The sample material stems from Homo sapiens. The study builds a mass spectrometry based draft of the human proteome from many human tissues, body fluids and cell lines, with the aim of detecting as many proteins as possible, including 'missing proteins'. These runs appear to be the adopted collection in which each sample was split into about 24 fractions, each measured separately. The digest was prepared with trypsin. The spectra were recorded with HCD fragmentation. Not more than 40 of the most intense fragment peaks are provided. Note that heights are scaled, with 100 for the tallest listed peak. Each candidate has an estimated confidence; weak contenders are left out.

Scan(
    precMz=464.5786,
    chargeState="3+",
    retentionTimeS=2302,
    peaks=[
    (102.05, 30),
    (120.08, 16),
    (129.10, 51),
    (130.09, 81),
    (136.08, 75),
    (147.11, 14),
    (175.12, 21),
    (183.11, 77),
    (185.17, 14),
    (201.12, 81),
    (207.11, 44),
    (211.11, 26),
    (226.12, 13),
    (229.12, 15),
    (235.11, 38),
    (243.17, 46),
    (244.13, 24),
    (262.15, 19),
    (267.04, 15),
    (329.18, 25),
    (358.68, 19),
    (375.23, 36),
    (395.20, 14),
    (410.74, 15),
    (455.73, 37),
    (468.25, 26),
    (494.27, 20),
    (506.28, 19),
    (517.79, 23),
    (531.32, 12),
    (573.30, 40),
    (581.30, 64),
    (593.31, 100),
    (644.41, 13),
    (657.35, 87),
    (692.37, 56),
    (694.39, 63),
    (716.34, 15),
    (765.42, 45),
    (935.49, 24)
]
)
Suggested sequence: EVEVDKVSMLSR
Chance of being right: 99%
Calculated monoisotopic mass: 1390.7126 Da; Error: +1.0 ppm; Backbone bonds with an ion: 10 of 11; Organism: Homo sapiens; Measured neutral mass: 1390.714 Da
Matched peaks:
102.05  a1
175.12  y1
201.12  a2
211.11  b2-H2O
229.12  b2
262.15  y2
375.23  y3
410.74  y7 2+
468.25  y8 2+
506.28  y4
517.79  y9 2+
573.30  y10-H2O 2+
593.31  y5
692.37  y6
935.49  y8